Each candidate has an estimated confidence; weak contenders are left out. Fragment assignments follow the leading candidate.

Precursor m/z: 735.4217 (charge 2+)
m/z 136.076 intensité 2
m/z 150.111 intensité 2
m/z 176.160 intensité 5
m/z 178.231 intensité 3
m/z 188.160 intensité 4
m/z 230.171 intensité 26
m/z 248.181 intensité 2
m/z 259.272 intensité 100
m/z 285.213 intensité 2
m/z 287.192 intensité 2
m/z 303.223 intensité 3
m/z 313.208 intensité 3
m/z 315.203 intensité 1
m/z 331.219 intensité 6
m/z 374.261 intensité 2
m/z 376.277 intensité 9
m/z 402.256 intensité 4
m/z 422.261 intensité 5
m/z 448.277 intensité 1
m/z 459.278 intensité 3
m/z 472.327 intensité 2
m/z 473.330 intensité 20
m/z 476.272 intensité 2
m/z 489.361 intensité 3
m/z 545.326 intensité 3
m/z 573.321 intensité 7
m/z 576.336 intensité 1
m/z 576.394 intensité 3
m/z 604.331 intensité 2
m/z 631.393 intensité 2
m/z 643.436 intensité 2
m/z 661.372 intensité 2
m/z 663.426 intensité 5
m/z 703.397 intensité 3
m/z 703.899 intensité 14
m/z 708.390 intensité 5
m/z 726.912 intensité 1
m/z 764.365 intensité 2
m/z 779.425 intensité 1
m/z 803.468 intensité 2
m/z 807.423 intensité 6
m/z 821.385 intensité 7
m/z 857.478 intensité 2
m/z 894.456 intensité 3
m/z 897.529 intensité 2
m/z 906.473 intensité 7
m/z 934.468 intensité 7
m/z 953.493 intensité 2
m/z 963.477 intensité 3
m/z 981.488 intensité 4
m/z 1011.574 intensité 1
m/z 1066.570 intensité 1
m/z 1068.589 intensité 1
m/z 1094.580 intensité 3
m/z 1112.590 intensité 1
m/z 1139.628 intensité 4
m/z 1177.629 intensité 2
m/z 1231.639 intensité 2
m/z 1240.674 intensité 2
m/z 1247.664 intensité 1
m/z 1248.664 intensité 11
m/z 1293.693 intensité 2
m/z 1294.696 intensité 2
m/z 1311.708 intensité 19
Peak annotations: 376.277 (y(1)), 489.361 (y(2)), 576.394 (y(3)), 663.426 (y(4)), 897.529 (y(6)), 1011.574 (y(7)), 1068.589 (y(8)), 1139.628 (y(9)), 331.219 (b(1)), 402.256 (b(2)), 459.278 (b(3)), 573.321 (b(4)), 807.423 (b(6)), 894.456 (b(7)), 981.488 (b(8)), 1094.580 (b(9)), 963.477 (b(8)-H2O), 303.223 (a(1)), 374.261 (a(2)), 545.326 (a(4)), 779.425 (a(6)), 953.493 (a(8)), 1066.570 (a(9)), 726.912 (precursor-NH3++), 136.076 (imm. Y), 230.171 (whole tag)
Best match: [TMT6plex]-TAGNYASSLK[TMT6plex]
Posterior probability: 0.99
Lower-ranked matches: none in contention
Mods: a TMT 6/10/11-plex tag on the N-terminus and a TMT 6/10/11-plex tag on K10; Monoisotopic mass: 1468.8291 Da; Precursor mass error: -0.2 ppm; Explained intensity: 30%; Bonds covered: 8 of 9; From protein: Branched-chain-amino-acid aminotransferase 2 (ilvK, P39576); Location: 198-207; Protein's organism: Bacillus subtilis; Measured neutral mass: 1468.829 Da; Stretches of unproven order: Y5-A6

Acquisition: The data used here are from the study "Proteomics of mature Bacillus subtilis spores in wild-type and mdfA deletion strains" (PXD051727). The analysed material came from Bacillus subtilis PY79. Conditions of this sample: strain: PY79; material: mature spores; extract: high pH reversed-phase peptide fraction; fraction: 4. Digest: trypsin. Measured on Orbitrap Fusion.